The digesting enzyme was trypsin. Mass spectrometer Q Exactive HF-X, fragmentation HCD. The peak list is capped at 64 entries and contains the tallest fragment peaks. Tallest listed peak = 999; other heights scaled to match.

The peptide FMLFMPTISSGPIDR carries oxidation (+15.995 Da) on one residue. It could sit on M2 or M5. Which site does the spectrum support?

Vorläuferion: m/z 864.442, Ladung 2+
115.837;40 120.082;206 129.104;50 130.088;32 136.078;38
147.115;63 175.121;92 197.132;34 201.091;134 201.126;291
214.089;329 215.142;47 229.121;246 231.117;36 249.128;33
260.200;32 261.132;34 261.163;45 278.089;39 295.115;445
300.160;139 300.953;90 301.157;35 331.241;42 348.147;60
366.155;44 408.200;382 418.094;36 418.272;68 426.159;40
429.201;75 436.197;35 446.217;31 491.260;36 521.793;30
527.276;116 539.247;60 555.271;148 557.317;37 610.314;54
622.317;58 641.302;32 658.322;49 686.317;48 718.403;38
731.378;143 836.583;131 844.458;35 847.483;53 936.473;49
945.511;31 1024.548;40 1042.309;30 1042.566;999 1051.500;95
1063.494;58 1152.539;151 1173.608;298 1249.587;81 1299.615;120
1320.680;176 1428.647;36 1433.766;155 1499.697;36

Compatible with b2 at 295.115, b3 at 408.200 and y11 at 1173.608: M2. Not compatible: M5. Modified at M2: FM(ox)LFMPTISSGPIDR.

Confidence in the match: very high
Assignments: imm F at 120.082, y1 at 175.121, int. TI-H2O at 197.132, int. IS at 201.126, int. TI at 215.142, int. ID at 229.121, b2-CH4SO at 231.117, int. M(ox)L at 261.132, int. LF at 261.163, b2 at 295.115, b3 at 408.200, a4 at 527.276, int. M(ox)LFM at 539.247, b4 at 555.271, y5 at 557.317, b5-CH4SO at 622.317, a5 at 658.322, b5 at 686.317, y7 at 731.378, y8 at 844.458, y9 at 945.511, y10-H2O at 1024.548, y10 at 1042.566, y11 at 1173.608, y12 at 1320.680, y13 at 1433.766